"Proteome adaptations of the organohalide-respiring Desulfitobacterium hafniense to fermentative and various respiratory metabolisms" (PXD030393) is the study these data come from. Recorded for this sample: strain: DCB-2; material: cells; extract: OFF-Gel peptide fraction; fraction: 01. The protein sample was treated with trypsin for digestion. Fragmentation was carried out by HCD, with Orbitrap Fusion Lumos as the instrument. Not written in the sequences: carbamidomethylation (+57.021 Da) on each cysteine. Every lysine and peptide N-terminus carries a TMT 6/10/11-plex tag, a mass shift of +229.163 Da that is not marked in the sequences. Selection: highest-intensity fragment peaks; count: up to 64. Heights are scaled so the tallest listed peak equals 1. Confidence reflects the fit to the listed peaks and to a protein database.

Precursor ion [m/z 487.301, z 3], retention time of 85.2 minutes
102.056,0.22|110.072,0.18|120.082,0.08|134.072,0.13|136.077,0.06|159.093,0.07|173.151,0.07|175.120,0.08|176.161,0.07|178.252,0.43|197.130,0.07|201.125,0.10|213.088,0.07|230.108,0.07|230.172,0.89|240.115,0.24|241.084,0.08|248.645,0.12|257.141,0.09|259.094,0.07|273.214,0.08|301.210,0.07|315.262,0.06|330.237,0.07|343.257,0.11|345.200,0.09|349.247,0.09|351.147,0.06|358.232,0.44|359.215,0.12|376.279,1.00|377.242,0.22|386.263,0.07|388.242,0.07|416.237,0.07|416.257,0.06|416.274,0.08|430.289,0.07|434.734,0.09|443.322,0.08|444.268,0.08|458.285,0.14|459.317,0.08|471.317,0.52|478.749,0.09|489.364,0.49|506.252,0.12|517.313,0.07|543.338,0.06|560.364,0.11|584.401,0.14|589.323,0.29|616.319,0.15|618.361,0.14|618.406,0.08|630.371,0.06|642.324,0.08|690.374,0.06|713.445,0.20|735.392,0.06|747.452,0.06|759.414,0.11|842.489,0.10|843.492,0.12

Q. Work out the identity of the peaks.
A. 376.28 = y1 +K, 489.36 = y2 +L, 618.41 = y3 +E, 747.45 = y4 +E, 358.23 = b1 +Q, 471.32 = b2 +I, 584.40 = b3 +I, 713.45 = b4 +E, 842.49 = b5 +E, 330.24 = a1, 443.32 = a2, 102.06 = immonium E, 230.17 = cleaved tag

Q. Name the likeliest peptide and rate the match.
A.
* QIIEEELK	0.99

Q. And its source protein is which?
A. Phosphoesterase RecJ domain protein (Dhaf_3674, B8FR04), residues 314 to 321.

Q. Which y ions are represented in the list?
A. y1, y2, y3 and y4.